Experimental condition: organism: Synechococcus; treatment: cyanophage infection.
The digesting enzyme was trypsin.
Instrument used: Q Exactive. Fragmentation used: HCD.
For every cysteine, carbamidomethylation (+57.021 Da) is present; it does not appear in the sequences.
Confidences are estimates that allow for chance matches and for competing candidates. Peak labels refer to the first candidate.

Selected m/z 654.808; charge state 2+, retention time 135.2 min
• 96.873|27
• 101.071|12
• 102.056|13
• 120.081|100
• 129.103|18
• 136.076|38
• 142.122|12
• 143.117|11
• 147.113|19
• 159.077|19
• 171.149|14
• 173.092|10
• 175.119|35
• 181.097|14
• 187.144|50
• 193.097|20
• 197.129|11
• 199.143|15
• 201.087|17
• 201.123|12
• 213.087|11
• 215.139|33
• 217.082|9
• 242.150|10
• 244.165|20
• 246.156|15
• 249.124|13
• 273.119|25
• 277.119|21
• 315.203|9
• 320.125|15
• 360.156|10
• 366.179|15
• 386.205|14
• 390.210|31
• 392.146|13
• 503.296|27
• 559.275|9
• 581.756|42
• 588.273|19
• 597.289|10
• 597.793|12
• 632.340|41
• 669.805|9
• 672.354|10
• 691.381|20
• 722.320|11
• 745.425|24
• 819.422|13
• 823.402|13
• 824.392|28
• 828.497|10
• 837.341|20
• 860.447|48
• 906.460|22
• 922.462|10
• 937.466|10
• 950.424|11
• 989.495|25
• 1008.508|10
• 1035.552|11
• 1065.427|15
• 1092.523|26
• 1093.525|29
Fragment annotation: y1 +R at 175.119, y3 +SQ at 390.210, y4 +L at 503.296, y5 +E at 632.340, y6 +L at 745.425, y7 +D at 860.447, y8 +E at 989.495, b3 +GDF at 320.125, int(DFE) at 392.146, Q immonium at 101.071, E immonium at 102.056, F immonium at 120.081
Sequence: GDFEDLELSQR
Match probability: 0.99
Formula: C55H85N15O22
Explained intensity: 30%
Residues the ladder does not order: G1-F3, S9-Q10